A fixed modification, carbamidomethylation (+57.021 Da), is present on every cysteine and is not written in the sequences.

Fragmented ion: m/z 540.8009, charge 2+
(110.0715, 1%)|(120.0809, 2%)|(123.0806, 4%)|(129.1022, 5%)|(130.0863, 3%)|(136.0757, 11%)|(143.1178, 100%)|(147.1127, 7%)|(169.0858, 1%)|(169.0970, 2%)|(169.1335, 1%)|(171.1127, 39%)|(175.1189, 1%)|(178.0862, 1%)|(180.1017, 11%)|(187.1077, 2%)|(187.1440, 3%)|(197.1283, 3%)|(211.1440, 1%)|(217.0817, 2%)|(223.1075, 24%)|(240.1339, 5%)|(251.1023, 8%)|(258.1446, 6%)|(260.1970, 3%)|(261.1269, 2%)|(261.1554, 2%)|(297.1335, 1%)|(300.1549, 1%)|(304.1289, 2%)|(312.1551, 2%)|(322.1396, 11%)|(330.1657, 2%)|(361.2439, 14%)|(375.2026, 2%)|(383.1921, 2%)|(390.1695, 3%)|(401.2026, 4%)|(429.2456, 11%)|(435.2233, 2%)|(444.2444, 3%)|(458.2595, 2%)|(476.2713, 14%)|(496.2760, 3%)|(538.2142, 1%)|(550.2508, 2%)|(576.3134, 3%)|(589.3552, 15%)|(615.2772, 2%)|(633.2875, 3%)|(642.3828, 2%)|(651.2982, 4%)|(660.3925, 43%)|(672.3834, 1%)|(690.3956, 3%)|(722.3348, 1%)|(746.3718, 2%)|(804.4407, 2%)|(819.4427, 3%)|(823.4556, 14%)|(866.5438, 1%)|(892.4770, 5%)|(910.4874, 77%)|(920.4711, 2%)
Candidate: AVSYAIDTLK [very strong]
Modifications: none
Monoisotopic mass: 1079.5863 Da
Explained intensity: 83%
Bond coverage: 8 of 9
Specificity: one end was not made by the enzyme
Ions assigned: y1-H2O (129.10), y1-NH3 (130.09), imm Y (136.08), a2 (143.12), y1 (147.11), int(VS-H2O) (169.10), b2 (171.11), int(VS) (187.11), int(DT) (217.08), int(SY-CO) (223.11), b3-H2O (240.13), int(SY) (251.10), b3 (258.14), y2 (260.20), int(AID) (300.15), int(SYA-H2O) (304.13), int(IDT-H2O) (312.16), int(SYA) (322.14), int(IDT) (330.17), y3 (361.24), int(AIDT) (401.20), int(SYAI) (435.22), y4-H2O (458.26), y4 (476.27), y9-H2O++ (496.28), y5 (589.36), y6-H2O (642.38), y6 (660.39), y7 (823.46), y8-H2O (892.48), y8 (910.49)

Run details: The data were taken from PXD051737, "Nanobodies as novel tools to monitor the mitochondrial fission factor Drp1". The sample was taken from Homo sapiens. For digestion, trypsin was used. The instrument used was Q Exactive HF. Where isotope peaks gave a fragment's charge, it was converted to its singly charged m/z.